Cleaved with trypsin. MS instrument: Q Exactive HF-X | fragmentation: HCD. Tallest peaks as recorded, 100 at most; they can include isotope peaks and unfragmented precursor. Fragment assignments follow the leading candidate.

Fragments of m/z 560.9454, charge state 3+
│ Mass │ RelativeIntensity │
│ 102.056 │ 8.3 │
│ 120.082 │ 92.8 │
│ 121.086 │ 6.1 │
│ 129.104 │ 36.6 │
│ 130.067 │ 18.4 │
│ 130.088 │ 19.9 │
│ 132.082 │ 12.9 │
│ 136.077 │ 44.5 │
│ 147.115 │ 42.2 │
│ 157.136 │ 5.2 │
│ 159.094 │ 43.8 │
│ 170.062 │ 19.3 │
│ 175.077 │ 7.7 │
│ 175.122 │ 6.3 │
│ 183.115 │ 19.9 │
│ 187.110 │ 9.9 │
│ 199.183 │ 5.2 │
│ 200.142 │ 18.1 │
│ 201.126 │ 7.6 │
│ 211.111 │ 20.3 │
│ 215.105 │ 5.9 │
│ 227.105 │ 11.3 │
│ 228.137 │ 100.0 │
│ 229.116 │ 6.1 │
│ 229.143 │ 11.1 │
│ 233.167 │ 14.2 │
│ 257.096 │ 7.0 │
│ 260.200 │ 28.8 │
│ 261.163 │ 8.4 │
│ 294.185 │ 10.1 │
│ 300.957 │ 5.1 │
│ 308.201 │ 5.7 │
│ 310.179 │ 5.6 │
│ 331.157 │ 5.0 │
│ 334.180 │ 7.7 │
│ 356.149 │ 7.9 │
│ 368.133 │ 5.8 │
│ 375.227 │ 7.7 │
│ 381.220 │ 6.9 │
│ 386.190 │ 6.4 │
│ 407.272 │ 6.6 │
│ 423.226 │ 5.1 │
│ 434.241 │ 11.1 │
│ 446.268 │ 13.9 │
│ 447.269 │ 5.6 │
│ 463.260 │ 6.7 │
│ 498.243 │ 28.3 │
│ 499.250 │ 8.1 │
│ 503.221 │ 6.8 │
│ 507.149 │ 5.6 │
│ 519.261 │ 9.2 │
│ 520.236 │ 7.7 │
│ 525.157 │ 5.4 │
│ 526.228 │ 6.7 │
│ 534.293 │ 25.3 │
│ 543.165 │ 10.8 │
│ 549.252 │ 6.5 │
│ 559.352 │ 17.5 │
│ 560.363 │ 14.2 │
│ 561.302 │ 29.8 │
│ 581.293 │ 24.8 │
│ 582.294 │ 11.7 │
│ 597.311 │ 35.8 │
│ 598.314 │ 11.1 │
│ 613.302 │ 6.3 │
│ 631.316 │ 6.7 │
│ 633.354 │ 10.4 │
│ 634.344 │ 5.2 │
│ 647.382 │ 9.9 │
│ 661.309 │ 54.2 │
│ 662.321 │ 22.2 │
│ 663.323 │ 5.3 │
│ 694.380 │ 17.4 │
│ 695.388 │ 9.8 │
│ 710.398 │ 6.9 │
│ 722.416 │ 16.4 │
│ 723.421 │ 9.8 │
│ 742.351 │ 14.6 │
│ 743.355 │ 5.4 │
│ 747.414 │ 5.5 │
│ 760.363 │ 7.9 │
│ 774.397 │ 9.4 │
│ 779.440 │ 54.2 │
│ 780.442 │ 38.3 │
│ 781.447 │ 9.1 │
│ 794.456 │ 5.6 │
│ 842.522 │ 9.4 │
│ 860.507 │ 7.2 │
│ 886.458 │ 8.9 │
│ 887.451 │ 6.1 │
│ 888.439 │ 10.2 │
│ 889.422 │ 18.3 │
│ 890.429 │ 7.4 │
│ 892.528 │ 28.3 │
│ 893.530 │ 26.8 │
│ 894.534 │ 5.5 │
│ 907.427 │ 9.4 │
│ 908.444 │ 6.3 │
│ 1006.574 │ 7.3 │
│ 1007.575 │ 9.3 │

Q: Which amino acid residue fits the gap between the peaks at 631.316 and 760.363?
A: Taking the difference yields 129.047, in agreement with glutamate (E), residue mass 129.043.

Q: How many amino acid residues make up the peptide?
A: 13 residues long.

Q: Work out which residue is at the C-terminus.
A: That is lysine (K).

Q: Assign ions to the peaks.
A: y1 +K 147.12, y2 +F 294.19, y4 +GM(ox) 498.24, y5 +Y 661.31, y5²⁺ 331.16, y6 +I 774.40, b5 631.32, b6 +E 760.36, b7 +F 907.43, y1-H2O 129.10, y1-NH3 130.09, y5-CH4SO 597.31, y6-CH4SO 710.40, b5-H2O 613.30, b6-H2O 742.35, b7-H2O 889.42, a1 102.06, int IYG 334.18, int PEE 356.15, int YGM(ox) 368.13, int PEEF 503.22, immonium F 120.08, immonium Y 136.08, immonium F+i 121.09, y4+i 499.25, y5-CH4SO+i 598.31, b6-H2O+i 743.36, b7-H2O+i 890.43

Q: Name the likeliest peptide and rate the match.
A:
  EFKPEEFIYGM(ox)FK | confident
Apparently also in the isolation window: KAGDFPVGNVIFMQR, 3+, precursor 560.30. Ions: y1 175.12, b2 200.14, b5 519.26, y4 581.29, y5 694.38, b9 886.46